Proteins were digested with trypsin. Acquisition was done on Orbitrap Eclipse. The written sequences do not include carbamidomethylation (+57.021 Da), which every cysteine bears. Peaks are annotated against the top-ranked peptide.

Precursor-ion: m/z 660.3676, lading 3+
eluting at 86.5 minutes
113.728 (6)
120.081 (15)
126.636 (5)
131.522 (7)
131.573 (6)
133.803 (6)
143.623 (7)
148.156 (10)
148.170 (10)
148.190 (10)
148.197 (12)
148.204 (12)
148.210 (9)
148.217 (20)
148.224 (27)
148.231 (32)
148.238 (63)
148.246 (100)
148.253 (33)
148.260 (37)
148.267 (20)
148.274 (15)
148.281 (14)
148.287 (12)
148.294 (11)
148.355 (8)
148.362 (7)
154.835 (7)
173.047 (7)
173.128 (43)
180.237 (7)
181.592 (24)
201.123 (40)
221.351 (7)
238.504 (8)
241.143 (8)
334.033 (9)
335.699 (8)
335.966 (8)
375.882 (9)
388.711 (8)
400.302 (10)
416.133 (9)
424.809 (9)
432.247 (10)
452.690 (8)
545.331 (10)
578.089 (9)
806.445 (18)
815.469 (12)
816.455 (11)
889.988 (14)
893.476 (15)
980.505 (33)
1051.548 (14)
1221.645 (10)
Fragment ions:
y_4: 432.247
y_5 +L: 545.331
y_7 +FN: 806.445
y_8 +S: 893.476
y_9 +S: 980.505
y_10 +A: 1051.548
y_12 +GL: 1221.645
y_16^2+: 816.455
y_17^2+ +F: 889.988
b_2 +TV: 201.123
b_8: 815.469
a_2: 173.128
immonium F: 120.081
Candidates:
1. TVFPISLGLASSFNLDAVK (99%)
Modifications: none
Calculated monoisotopic mass: 1978.0775 Da
Precursor error: +1.7 ppm
Measured neutral mass: 1978.081 Da
Order taken from the database: T1-V2, P4-L7, F13-N14, D16-K19